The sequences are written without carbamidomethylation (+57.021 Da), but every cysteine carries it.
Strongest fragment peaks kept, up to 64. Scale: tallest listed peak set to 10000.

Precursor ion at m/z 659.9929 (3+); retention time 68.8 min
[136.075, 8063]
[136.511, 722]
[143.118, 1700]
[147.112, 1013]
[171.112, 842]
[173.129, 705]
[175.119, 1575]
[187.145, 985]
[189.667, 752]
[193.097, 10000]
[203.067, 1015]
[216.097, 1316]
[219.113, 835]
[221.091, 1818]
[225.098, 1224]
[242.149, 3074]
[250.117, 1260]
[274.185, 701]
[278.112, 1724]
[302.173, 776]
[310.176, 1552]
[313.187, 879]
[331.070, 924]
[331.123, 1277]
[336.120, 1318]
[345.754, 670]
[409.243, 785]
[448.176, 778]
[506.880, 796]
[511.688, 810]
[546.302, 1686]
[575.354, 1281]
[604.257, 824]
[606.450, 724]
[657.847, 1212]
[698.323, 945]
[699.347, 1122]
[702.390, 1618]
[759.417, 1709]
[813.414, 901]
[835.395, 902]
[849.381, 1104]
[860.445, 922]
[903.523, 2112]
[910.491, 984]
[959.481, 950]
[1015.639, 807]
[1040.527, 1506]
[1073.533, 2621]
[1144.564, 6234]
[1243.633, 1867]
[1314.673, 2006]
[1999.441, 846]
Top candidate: GYDSAGIAVANEQGVHVYK
Certainty: 99%
Molecular formula: C87H132N24O29
Bonds covered: 12 of 18
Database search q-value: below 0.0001
Organism: Bacillus atrophaeus
Order not fixed by the main ion series: G1-Y2, S4-I7, E12-Q13, G14-V15
Interpreted peaks:
* 193.097 = a2
* 136.075 = imm Y
* 1144.564 = y10
* 242.149 = int(AGI)
* 1073.533 = y9
* 1314.673 = y12
* 1243.633 = y11
* 221.091 = b2
* 143.118 = int(GI-CO)
* 546.302 = y4
* 702.390 = y6
* 310.176 = y2
* 336.120 = b3
* 216.097 = int(SAG)
* 331.123 = int(DSAG)
* 657.847 = y12^2+
* 203.067 = int(DS)
* 147.112 = y1
* 959.481 = y8
* 813.414 = y7-NH3
* 313.187 = int(AGIA)
* 171.112 = int(GI)
* 409.243 = y3

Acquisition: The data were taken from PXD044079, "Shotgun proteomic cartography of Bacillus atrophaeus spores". The analysed material came from Bacillus atrophaeus ATCC 9372. The sample: strain: ATCC 9372; material: spores; extract: SDS-PAGE single band, trypsin digest. The digesting enzyme was trypsin. Analysis was carried out on Q Exactive HF.